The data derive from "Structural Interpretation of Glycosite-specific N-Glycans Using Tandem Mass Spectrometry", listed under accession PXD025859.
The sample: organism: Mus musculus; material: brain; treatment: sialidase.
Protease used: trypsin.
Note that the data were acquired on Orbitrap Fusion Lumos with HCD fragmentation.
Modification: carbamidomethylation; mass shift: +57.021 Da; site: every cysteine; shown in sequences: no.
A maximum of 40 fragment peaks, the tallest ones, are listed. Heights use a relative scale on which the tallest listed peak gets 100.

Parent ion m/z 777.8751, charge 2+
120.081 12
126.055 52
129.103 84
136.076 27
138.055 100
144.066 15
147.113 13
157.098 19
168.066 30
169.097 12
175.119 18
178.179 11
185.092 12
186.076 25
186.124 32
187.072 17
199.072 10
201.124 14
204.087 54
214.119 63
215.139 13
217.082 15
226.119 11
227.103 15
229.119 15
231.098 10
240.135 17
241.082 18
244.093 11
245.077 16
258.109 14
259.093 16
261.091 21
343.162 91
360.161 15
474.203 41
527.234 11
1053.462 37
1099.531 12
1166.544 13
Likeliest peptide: VQAEHSESGQLVGVD
Conf.: long shot, 30%
Measured neutral mass: 1553.736 Da
Annotation:
b10: 1053.462
b10++: 527.234
b11: 1166.544